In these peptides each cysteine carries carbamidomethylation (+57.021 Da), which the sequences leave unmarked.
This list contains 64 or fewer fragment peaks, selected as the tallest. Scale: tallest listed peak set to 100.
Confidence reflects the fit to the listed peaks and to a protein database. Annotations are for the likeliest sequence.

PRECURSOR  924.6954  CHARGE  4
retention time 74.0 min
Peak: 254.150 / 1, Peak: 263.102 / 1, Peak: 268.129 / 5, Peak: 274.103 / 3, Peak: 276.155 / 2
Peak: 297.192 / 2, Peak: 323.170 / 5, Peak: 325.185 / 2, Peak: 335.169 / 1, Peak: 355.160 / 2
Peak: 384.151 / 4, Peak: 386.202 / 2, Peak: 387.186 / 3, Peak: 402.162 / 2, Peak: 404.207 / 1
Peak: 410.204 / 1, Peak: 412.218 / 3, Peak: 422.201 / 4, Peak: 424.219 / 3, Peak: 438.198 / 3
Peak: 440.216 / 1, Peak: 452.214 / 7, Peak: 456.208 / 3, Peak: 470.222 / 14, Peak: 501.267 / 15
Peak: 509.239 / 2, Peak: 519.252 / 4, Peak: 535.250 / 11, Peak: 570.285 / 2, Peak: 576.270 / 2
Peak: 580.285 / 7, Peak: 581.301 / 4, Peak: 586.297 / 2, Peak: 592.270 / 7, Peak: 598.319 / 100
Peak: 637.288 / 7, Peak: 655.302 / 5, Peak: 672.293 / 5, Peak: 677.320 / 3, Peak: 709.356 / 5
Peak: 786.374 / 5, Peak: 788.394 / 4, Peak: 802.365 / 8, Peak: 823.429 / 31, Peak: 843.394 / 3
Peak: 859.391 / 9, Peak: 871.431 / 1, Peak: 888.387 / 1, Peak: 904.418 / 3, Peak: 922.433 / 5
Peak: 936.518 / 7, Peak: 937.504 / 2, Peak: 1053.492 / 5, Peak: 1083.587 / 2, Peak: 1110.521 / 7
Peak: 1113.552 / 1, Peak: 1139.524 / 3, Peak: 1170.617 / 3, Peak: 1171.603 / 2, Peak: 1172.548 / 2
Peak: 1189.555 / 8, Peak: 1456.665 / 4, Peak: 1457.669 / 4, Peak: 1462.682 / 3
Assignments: 254.15 [int. GPV] | 263.10 [int. FD] | 268.13 [int. GPP(+15.99)] | 274.10 [b3] | 276.16 [y2] | 323.17 [int. PQP] | 325.19 [int. AGPV] | 355.16 [int. PQE] | 384.15 [b5-H2O] | 386.20 [y3-H2O] | 387.19 [y3-NH3] | 402.16 [b5] | 410.20 [int. PPSAG] | 412.22 [y7++] | 422.20 [int. PGP(+15.99)PG] | 438.20 [int. P(+15.99)GP(+15.99)PG] | 452.21 [int. PPQE] | 501.27 [y4] | 519.25 [int. PGP(+15.99)PGP] | 535.25 [int. PP(+15.99)GP(+15.99)PG] | 581.30 [y5-NH3] | 598.32 [y5] | 637.29 [b8-H2O] | 655.30 [b8] | 709.36 [y6-NH3] | 823.43 [y7] | 904.42 [b11-H2O] | 922.43 [b11] | 936.52 [y8] | 1083.59 [y9] | 1170.62 [y10] | 1189.56 [b14] | 1456.67 [b17] | 1457.67 [b17 isotope]
Proposed peptide: TGDAGPVGPP(+15.99)GP(+15.99)PGP(+15.99)PGPPGPPSAGFDFSFLPQPPQEK
Assignment confidence: 10%
Close rivals: TGDAGPVGP(+15.99)PGPP(+15.99)GP(+15.99)PGPPGPPSAGFDFSFLPQPPQEK (confidence 10%); TGDAGPVGP(+15.99)PGP(+15.99)PGPP(+15.99)GPPGPPSAGFDFSFLPQPPQEK (confidence 10%)

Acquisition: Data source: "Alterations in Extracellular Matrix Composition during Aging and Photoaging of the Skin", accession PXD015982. The sample derives from Homo sapiens. The digestion used trypsin. Analysis was carried out on LTQ Orbitrap Velos.